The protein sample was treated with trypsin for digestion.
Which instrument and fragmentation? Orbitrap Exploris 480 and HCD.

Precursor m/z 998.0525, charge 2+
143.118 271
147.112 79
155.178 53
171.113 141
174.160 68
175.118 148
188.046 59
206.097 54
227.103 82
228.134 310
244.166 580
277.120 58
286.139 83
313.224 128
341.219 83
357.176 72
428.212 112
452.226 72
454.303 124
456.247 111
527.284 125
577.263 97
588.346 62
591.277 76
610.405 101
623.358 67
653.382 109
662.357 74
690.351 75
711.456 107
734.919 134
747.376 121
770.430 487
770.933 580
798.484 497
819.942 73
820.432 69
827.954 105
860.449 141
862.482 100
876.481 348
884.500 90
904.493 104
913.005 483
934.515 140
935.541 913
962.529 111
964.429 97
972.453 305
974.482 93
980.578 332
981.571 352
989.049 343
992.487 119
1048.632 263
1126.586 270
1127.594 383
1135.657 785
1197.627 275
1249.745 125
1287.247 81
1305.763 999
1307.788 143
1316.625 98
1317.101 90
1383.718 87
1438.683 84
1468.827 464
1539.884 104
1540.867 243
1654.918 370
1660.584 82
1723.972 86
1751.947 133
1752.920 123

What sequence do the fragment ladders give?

Precursor neutral mass is 1994.090 Da (m/z 998.0525, charge state 2+).

y series, read from the C-terminus, starting from water plus a proton (19.018):
y1 147.112: +128.094 = K
y2 244.166: +97.054 = P
y4 454.303: +210.137 = a gap that may be L/I + P (this step gives no order)
y5 610.405: +156.102 = R
y6 711.456: +101.051 = T
y7 798.484: +87.028 = S
y8 935.541: +137.057 = H
y9 1048.632: +113.091 = L/I
y10 1135.657: +87.025 = S
y12 1305.763: +170.106 = a gap that may be A + V, or G + L/I (this step gives no order)
y13 1468.827: +163.064 = Y
y14 1539.884: +71.057 = A
y15 1654.918: +115.034 = D
The gap from the last y ion to the whole peptide (MH+) is 340.18, which corresponds to an unresolved gap

b ions read from the N-terminal end; the starting point is a proton (1.007):
b2 171.113: +170.106 = a gap that may be A + V, or G + L/I (this step gives no order)
b3 228.134: +57.021 = G
b4 341.219: +113.085 = L/I
b5 456.247: +115.028 = D
b6 527.284: +71.037 = A
b7 690.351: +163.067 = Y
b8 747.376: +57.025 = G
b9 860.449: +113.073 = L/I
b(n) 1197.627: +337.178 = an unresolved gap
b(n) 1751.947: +554.320 = an unresolved gap
MH+ minus water minus the last b ion: 225.14 = a gap that may be K + P (this step gives no order)

Together the steps give [gap 170.106]GLDAYGLSLHSTR[gap 210.137]PK, with each open stretch written as its mass. L = Leu or Ile.

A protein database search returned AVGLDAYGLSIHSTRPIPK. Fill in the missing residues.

170.106 Da is AV, whose residues add up to 170.106.
210.137 Da is PI, whose residues add up to 210.137.
Calculated mass 1994.095 Da; observed 1994.090 Da.

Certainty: 0.99
Assigned peaks: 147.112 y(1), 244.166 y(2), 454.303 y(4), 610.405 y(5), 711.456 y(6), 798.484 y(7), 935.541 y(8), 1048.632 y(9), 1135.657 y(10), 1305.763 y(12), 653.382 y(12)(2+), 1468.827 y(13), 734.919 y(13)(2+), 1539.884 y(14), 770.430 y(14)(2+), 1654.918 y(15), 827.954 y(15)(2+), 884.500 y(16)(2+), 913.005 y(17)(2+), 962.529 y(18)(2+), 171.113 b(2), 228.134 b(3), 341.219 b(4), 456.247 b(5), 527.284 b(6), 690.351 b(7), 747.376 b(8), 860.449 b(9), 1197.627 b(12), 819.942 b(16)(2+), 1751.947 b(17), 876.481 b(17)(2+), 904.493 y(17)-17(2+), 143.118 a(2), 313.224 a(4), 989.049 p-18(2+), 286.139 GLD internal, 357.176 GLDA internal, 770.933 y(14)(2+) M+1